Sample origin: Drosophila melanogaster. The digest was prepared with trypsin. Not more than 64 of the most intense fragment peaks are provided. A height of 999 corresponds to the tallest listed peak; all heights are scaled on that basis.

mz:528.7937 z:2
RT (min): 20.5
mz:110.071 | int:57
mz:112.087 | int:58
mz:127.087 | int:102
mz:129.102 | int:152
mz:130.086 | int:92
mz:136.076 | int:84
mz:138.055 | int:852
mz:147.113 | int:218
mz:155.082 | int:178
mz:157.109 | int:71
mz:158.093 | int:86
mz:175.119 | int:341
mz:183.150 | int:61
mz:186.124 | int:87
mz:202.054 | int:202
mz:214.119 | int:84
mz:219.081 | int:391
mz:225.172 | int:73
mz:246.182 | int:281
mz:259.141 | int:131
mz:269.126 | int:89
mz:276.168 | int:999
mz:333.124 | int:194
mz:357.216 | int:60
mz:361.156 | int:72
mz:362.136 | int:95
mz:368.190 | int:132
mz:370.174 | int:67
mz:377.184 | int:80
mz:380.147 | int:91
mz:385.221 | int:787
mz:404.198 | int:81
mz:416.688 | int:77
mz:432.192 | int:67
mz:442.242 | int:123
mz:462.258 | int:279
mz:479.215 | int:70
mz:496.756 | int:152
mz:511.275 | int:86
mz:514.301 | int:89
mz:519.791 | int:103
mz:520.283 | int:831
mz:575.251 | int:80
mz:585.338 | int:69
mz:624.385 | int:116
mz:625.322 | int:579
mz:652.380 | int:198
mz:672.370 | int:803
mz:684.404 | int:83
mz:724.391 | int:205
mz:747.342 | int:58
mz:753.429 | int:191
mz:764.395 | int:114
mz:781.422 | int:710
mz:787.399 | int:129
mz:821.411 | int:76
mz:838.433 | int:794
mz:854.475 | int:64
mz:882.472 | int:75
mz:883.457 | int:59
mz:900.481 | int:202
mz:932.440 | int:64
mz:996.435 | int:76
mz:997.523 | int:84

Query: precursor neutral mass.
With 1.00728 as the proton mass, (m/z − 1.00728) × 2 = 1055.573 Da.

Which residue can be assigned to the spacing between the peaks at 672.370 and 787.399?
Gap of 115.029 observed, consistent with residue mass 115.027 for aspartate (D).

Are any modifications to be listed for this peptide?
The answer is no.

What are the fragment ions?
mz,ion
112.09,R-NH3 immonium
127.09,int. GP-CO
155.08,int. GP
157.11,y1-H2O
158.09,y1-NH3
175.12,y1
259.14,y2-NH3
276.17,y2
385.22,b3
442.24,b4
519.79,p-H2O++
520.28,p-NH3++
624.39,a6
652.38,b6
672.37,y6
753.43,a7
764.40,b7-NH3
781.42,b7
787.40,y7
854.48,a8
882.47,b8
883.46,y8-NH3
900.48,y8

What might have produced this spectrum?
RLDGPIETR - 0.99
Probable co-eluting peptide: AM(ox)NVYSEVK [z=2] - y1 147.11, b2 219.08, y2 246.18, b3 333.12, b4 432.19, y4 462.26, y5 625.32, y6 724.39, y7 838.43